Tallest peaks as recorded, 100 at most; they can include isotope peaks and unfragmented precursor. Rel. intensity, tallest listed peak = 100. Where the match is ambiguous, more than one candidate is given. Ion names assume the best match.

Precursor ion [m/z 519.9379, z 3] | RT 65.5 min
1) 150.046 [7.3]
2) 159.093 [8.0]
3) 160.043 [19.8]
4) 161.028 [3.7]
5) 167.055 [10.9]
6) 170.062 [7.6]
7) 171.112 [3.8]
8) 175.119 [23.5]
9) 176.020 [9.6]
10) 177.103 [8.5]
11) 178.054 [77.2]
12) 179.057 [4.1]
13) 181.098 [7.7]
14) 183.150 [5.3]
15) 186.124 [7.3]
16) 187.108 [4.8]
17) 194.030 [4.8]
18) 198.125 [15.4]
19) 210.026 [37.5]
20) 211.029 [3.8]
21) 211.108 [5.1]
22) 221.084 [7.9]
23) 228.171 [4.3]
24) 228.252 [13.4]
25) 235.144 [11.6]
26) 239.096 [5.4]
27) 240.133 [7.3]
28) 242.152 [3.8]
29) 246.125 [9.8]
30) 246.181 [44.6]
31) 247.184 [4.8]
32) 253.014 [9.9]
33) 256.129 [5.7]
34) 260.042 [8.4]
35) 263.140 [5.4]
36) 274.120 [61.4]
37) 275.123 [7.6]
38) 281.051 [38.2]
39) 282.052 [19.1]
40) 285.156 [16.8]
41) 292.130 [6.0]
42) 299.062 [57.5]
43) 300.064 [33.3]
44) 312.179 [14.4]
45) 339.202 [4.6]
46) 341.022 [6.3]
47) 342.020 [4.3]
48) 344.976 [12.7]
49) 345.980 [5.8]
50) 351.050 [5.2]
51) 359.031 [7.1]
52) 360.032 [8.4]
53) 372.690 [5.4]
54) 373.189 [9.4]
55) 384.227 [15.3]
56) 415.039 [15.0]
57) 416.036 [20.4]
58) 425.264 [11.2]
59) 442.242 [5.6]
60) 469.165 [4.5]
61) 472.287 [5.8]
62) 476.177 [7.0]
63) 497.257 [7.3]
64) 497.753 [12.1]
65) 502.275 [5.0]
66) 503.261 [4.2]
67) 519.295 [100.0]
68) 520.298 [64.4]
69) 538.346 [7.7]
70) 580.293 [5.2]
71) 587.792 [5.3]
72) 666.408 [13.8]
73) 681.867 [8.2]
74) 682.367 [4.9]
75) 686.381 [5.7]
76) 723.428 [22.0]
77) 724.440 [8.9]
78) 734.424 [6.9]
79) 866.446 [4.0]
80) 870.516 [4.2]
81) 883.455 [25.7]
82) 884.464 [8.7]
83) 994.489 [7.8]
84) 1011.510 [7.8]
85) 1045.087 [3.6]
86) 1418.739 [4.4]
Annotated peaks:
mz,ion
175.119,y1 +R
312.179,y2 +H
425.264,y3 +I
538.346,y4 +L
666.408,y6 +GA
723.428,y7 +G
883.455,y8 +C(cam)
1011.510,y9 +Q
587.792,y10^2+ +Y
171.112,b1 +(cam)-L
285.156,b2 +N
384.227,b3 +V
866.446,y8-NH3
994.489,y9-NH3
497.753,y9-NH3^2+
242.152,internal-GAL
884.464,y8 M+1
Candidates, best first:
1. (cam)-LNVYQC(cam)GGALIHR, 0.85
Modified residues: carbamidomethylation on the N-terminus and carbamidomethylation on C6
Formula: C67H108N22O19S
Precursor error: +2.4 ppm
Stretches of unproven order: G8-A9

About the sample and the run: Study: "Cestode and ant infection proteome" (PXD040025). Sample source (organism): Temnothorax nylanderi. The proteins underwent trypsin digestion. MS/MS on Q Exactive HF, fragmentation by HCD.